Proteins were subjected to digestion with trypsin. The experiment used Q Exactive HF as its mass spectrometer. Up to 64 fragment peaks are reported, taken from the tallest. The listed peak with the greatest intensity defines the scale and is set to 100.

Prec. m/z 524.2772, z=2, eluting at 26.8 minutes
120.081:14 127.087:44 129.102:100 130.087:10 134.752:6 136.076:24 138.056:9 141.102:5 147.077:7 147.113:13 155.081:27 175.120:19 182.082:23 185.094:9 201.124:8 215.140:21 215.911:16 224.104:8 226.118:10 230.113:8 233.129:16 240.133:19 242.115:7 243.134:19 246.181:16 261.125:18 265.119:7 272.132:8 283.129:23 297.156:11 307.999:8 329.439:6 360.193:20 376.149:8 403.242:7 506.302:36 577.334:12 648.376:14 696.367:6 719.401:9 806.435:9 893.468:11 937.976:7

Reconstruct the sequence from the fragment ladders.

The precursor appears at m/z 524.2772 with charge 2+; its neutral mass is 1046.540 Da.

y series read C-terminus first; origin at water plus a proton (19.018):
y1 147.113: +128.095 = K
y2 246.181: +99.068 = V
y4 506.302: +260.121 = possibly L/I + M(+15.99), or P + Y (order not shown)
y5 577.334: +71.032 = A
y6 648.376: +71.042 = A
y7 719.401: +71.025 = A
y8 806.435: +87.034 = S
y9 893.468: +87.033 = S
Subtracting the last y ion from MH+: 154.08 = possibly G + P (order not shown)

Here is the b series, read from the N-terminus and starting from a proton (1.007):
b2 155.081: +154.074 = possibly G + P (order not shown)
b3 242.115: +87.034 = S

Putting the steps together: {154.074}SSAAA{260.121}VK. This is not a full sequence.

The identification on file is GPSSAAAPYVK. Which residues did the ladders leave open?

154.074 = GP (calculated 154.074)
260.121 = PY (calculated 260.116)
Total: 1046.540 Da calculated, 1046.540 Da from the precursor.

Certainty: 99%
Labelled peaks:
y1-H2O	129.102
a2	127.087
y4	506.302
b2	155.081
imm. Y	136.076
internal PYV	360.193
internal AAP	240.133
y2	246.181
y6	648.376
y1	147.113
y5	577.334
y9	893.468
y1-NH3	130.087
y7	719.401
y8	806.435
internal SAA	230.113
b3-H2O	224.104
b3	242.115